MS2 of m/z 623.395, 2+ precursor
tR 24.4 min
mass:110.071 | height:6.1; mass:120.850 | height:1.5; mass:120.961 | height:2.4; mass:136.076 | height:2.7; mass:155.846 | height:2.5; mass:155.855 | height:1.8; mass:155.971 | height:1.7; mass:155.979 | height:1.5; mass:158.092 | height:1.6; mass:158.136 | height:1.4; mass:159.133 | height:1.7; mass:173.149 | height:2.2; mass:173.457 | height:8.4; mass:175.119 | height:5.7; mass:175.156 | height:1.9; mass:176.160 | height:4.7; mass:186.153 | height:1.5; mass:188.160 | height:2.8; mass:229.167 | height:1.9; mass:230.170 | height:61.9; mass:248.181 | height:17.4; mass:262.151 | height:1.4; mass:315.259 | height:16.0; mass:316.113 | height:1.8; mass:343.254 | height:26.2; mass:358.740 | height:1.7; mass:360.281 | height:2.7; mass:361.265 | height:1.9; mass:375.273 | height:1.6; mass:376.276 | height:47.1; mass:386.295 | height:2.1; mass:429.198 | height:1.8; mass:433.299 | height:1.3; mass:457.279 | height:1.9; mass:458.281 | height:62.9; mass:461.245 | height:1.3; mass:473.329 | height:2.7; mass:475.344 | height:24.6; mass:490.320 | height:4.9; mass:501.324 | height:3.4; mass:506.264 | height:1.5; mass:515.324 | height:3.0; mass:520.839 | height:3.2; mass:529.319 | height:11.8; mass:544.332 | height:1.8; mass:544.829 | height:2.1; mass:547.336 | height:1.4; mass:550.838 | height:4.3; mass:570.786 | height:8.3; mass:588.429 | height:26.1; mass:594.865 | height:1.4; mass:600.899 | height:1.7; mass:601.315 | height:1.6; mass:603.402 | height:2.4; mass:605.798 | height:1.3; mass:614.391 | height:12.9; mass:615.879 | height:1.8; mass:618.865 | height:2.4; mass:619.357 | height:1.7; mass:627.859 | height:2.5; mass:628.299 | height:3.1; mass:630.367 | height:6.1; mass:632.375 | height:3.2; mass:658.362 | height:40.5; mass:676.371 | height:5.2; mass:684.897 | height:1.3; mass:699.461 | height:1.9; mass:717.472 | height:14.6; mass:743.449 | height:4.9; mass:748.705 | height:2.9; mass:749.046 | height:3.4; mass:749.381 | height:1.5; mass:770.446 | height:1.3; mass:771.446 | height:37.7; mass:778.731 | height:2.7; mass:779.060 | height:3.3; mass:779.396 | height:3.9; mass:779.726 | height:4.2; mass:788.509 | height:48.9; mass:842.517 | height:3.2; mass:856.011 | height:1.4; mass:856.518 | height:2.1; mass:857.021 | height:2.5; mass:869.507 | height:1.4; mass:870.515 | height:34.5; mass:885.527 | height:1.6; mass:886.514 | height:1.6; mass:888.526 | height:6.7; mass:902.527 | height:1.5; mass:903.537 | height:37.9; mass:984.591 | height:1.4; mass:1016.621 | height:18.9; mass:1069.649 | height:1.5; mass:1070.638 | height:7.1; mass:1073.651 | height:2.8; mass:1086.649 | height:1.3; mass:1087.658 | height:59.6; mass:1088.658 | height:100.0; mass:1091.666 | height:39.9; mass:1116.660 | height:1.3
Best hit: (+229.16)-LDAELVK(+229.16)
How sure: firm
Other contenders: none close
PTMs: a TMT 6/10/11-plex tag on the N-terminus and a TMT 6/10/11-plex tag on K7
Molecular formula: C51[13C]8H102N10[15N]2O16
Monoisotopic mass: 1244.7746 Da
Matched intensity: 56%
Bond coverage: 6 of 6
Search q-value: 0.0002
Taxon: Homo sapiens
Peak annotations: {"230.170": "tag ion", "315.259": "a1+", "316.113": "internal-DAE", "343.254": "b1+", "376.276": "y1+", "429.198": "internal-DAEL", "458.281": "b2+", "475.344": "y2+", "501.324": "a3+", "529.319": "b3+", "588.429": "y3+", "614.391": "precursor-H2O++", "630.367": "a4+", "658.362": "b4+", "699.461": "y4-H2O+", "717.472": "y4+", "743.449": "a5+", "771.446": "b5+", "788.509": "y5+", "842.517": "a6+", "870.515": "b6+", "885.527": "y6-H2O+", "886.514": "y6-NH3+", "903.537": "y6+"}

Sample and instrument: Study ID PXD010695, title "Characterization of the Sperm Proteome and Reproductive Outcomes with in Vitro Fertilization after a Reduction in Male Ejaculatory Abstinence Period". Species: Homo sapiens. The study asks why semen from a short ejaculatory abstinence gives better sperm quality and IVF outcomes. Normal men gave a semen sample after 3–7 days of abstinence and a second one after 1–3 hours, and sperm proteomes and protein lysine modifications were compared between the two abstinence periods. Sample details: material: sperm from semen; clinical group: normal. The protease used was trypsin. The peptide ions were fragmented by HCD; the mass spectrometer was Orbitrap Fusion.